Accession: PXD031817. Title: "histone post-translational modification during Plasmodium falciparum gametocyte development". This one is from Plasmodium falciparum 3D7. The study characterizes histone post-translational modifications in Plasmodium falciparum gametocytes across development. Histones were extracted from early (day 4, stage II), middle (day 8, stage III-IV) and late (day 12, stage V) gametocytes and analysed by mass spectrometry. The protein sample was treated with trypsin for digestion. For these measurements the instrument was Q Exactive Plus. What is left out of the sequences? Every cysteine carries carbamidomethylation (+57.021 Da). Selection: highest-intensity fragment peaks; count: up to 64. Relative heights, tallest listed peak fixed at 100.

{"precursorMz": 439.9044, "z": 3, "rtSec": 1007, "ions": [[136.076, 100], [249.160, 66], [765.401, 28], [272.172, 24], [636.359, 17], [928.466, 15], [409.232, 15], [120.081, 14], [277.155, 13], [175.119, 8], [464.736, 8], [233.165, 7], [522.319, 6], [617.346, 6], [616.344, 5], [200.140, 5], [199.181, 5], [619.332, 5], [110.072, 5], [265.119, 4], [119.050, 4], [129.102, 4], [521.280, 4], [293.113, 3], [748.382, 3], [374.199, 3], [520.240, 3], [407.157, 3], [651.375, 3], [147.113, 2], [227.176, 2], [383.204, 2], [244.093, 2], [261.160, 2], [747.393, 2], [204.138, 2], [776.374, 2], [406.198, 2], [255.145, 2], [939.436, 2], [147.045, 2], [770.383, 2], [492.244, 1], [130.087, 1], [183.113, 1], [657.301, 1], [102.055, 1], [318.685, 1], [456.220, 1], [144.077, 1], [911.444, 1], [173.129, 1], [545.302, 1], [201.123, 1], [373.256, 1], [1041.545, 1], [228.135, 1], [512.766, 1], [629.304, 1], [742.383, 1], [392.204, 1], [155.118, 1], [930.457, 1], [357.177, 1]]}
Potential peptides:
1. YILYENIHPR [99%]
Monoisotopic mass: 1316.6877 Da | Error: +2.8 ppm | Backbone bonds with an ion: 8 of 9 | Measured neutral mass: 1316.691 Da
Ion assignments:
175.119 → y1
272.172 → y2
409.232 → y3
522.319 → y4
636.359 → y5
318.685 → y5^2
765.401 → y6
383.204 → y6^2
928.466 → y7
464.736 → y7^2
1041.545 → y8
521.280 → y8^2
277.155 → b2
255.145 → y2-NH3
392.204 → y3-NH3
619.332 → y5-NH3
747.393 → y6-H2O
748.382 → y6-NH3
374.199 → y6-H2O^2
911.444 → y7-NH3
456.220 → y7-NH3^2
512.766 → y8-NH3^2
249.160 → a2
199.181 → internal IL-CO
200.140 → internal NI-CO
227.176 → internal IL
228.135 → internal NI
244.093 → internal EN
265.119 → internal YE-CO
293.113 → internal YE
357.177 → internal ENI
406.198 → internal LYE
407.157 → internal YEN
520.240 → internal LYEN
102.055 → immonium E
110.072 → immonium H
136.076 → immonium Y